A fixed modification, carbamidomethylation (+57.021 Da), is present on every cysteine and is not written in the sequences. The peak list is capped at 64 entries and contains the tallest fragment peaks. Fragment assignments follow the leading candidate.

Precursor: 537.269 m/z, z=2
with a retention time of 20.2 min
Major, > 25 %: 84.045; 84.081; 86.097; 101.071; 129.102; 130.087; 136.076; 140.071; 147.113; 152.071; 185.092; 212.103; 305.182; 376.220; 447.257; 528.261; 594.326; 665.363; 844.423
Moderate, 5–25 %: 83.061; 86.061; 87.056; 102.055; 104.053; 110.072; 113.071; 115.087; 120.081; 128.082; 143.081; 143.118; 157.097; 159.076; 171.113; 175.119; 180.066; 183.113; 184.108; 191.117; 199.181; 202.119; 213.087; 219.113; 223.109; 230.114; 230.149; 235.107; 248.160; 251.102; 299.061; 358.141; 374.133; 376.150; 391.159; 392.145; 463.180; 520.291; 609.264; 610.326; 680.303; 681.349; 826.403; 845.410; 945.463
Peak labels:
ion	m/z
y1	147.11
y2	248.16
y3	305.18
y6	610.33
y7	681.35
y8	844.42
y9	945.46
b2	230.11
y1-H2O	129.10
y1-NH3	130.09
y2-H2O	230.15
y8-H2O	826.40
b2-H2O	212.10
b2-NH3	213.09
b3-NH3	376.15
a1	101.07
a2	202.12
p-H2O²⁺	528.26
Q-NH3 immonium	84.05
K-NH3 immonium	84.08
F immonium	120.08
Y immonium	136.08
Proposed sequence: QTYAFASGTK
Estimated probability: 0.90
Lower-ranked matches: QTYAFSAGTK, 0.05
These differ by one swap of neighbours.
Molecular formula: C48H72N12O16 | Calculated mass: 1072.5189 Da | Matched intensity: 45% | Bond coverage: 7 of 9 | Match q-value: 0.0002 | Protein match: Butyryl-CoA:acetate CoA-transferase (HMP0721_2252, E6MJR7) | Protein positions: 271-280 | Organism: Pseudoramibacter alactolyticus | Residues whose order the peaks leave open: F5-S7

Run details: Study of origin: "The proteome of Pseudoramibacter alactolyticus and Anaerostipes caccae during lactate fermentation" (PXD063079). The study's record names Anaerostipes caccae and Pseudoramibacter alactolyticus. Experimental condition: material: cells; time: mid-exponential phase. The proteins had been digested by trypsin. Instrument and fragmentation method: Q Exactive, HCD.